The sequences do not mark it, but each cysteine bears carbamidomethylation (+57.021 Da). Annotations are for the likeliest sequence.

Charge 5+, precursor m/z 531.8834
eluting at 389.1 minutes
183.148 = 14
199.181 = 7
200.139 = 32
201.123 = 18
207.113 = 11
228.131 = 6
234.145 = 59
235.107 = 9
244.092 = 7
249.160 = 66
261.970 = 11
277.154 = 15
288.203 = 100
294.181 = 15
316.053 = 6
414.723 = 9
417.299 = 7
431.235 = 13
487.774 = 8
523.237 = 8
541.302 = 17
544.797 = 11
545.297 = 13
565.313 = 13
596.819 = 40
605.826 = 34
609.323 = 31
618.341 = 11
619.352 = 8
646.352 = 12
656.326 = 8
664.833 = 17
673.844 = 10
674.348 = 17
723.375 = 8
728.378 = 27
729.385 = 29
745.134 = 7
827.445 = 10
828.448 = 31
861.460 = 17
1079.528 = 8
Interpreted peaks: y2 +SK (234.145); y6 (618.341); y8 +DK (861.460); y8^2 (431.235); y9^2 +I (487.774); y10^2 +N (544.797); y11^2 +E (609.323); y12^2 +E (673.844); y13^2 +V (723.375); b2 +IY (277.154); b10^2 (605.826); y12-18^2 (664.833); b10-18^2 (596.819); b11-18^2 (646.352); a2 (249.160); int NI-28 (200.139); int TV (201.123); int NI (228.131); int EN (244.092); y10^2 isotope (545.297)
Assignment: IYDKLHEPLTVEENIDKGDVISK
Chance of being right: 0.90
Modifications: none | Intensity explained: 53% | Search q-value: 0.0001 | Protein: Peripheral plasma membrane protein CASK-like (TRIADDRAFT_55243, B3RUD3) | Measured neutral mass: 2654.381 Da

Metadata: Species: Trichoplax sp. H2. Proteins were cut into peptides with trypsin. Fragment spectra were generated by HCD and measured on Q Exactive.